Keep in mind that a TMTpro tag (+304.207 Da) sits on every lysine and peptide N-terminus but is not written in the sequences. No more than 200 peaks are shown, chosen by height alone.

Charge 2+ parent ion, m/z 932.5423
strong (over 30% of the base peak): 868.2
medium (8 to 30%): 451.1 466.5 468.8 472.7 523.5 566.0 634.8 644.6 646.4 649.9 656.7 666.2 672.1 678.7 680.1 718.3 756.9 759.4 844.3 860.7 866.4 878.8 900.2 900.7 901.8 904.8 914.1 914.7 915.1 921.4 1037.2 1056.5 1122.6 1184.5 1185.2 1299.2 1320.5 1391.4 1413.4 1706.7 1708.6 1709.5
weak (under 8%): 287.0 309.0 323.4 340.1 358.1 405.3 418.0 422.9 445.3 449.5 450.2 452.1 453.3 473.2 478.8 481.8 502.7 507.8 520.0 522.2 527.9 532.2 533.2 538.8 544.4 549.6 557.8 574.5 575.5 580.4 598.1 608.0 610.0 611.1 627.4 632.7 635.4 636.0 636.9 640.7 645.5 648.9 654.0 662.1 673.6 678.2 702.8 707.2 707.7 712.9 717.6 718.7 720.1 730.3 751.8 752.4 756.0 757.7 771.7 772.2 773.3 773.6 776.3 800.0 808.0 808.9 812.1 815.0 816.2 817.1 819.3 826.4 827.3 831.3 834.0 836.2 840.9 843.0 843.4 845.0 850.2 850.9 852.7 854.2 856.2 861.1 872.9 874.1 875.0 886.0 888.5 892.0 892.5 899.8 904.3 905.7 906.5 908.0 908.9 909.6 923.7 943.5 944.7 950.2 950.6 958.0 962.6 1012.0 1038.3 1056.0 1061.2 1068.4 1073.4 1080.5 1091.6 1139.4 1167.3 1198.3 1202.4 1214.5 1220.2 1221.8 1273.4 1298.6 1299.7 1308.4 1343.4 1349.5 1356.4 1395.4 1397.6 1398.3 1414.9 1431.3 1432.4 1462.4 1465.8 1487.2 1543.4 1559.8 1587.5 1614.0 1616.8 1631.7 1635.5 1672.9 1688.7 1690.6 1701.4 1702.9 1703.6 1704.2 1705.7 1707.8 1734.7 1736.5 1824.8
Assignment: PAATQAVLQNDK (prob. 99%)
Elemental formula: C69[13C]14H140N18[15N]4O25 | Bonds covered: 9 of 11 | Precursor neutral mass: 1863.070 Da
Annotated peaks:
y1: 451.1
y1 isotope: 452.1
b2: 473.2
y2: 566.0
y3: 680.1
b5: 773.3
b6-H2O: 826.4
b6: 844.3
y5: 921.4
b7: 943.5
b7 isotope: 944.7
b8: 1056.5
y7-H2O: 1073.4
b9: 1184.5
b10: 1298.6
y9: 1320.5
y10: 1391.4
b11: 1413.4

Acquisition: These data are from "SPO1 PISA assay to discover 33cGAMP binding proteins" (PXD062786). Sample species: Bacillus phage SPO1. The study asks which proteins in Bacillus phage SPO1-infected cell lysate bind the bacterial immune signal 3′3′-cGAMP, as part of discovering the anti-CBASS protein Acb4. Lysates were incubated with buffer, 3′3′-cGAMP or 3′3′-cGG, heated across a temperature gradient, and the soluble proteins were compared by TMT-multiplexed proteome integral solubility alteration (PISA) proteomics. Protease for the digest: trypsin. MS/MS on Orbitrap Eclipse, fragmentation by CID. The fragment scans are low resolution (about ±0.5 m/z).